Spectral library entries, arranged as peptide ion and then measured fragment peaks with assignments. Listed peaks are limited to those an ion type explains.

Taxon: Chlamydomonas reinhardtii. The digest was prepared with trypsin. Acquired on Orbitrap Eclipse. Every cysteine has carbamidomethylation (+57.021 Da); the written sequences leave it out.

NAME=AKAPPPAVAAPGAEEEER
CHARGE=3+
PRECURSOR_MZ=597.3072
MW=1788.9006
[169.097, 0.03] = AP internal
[175.119, 0.04] = y1+
[200.139, 0.04] = b2+
[304.162, 0.04] = y2+
[317.189, 0.05] = b7++
[366.724, 0.23] = b8++
[402.242, 0.37] = b9++
[433.204, 0.04] = y3+
[437.761, 0.13] = b10++
[458.704, 0.56] = y8++
[462.271, 0.06] = PPPAV internal
[494.223, 0.08] = y9++
[533.309, 0.05] = PPPAVA internal
[562.247, 0.04] = y4+
[633.372, 0.25] = b7+
[691.291, 0.03] = y5+
[732.440, 0.13] = b8+
[760.373, 0.02] = y15++
[760.874, 0.03] = y15++ M+1
[762.325, 0.03] = y6+
[803.477, 0.13] = b9+
[819.348, 0.18] = y7+
[874.514, 0.19] = b10+
[916.400, 1.00] = y8+
[987.437, 0.08] = y9+
[1058.474, 0.08] = y10+
Assignment confidence: very strong

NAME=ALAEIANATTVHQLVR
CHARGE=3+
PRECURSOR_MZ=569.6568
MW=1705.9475
[157.134, 0.90] = a2+
[173.092, 0.06] = AT internal
[175.119, 0.10] = y1+
[185.128, 0.71] = b2+
[186.087, 0.07] = AN internal
[201.087, 0.28] = AE internal
[201.123, 0.07] = TV internal
[256.165, 0.14] = b3+
[274.188, 0.07] = y2+
[314.171, 0.13] = LAE internal
[385.208, 0.22] = b4+
[387.272, 0.08] = y3+
[477.281, 0.06] = y8++
[498.292, 0.06] = b5+
[508.284, 0.09] = y14+++
[515.330, 0.12] = y4+
[605.339, 0.53] = y11++
[652.389, 0.34] = y5+
[653.367, 0.07] = y12-NH3++
[661.881, 0.51] = y12++
[717.395, 0.08] = b14++
[726.402, 0.25] = y13++
[726.905, 0.26] = y13++ M+1
[751.457, 0.13] = y6+
[752.914, 0.06] = y14-H2O++
[753.411, 0.12] = y14-NH3++
[761.920, 1.00] = y14++
[852.504, 0.26] = y7+
[953.552, 0.33] = y8+
[1024.589, 0.15] = y9+
[1138.632, 0.19] = y10+
[1209.669, 0.13] = y11+
Assignment confidence: very strong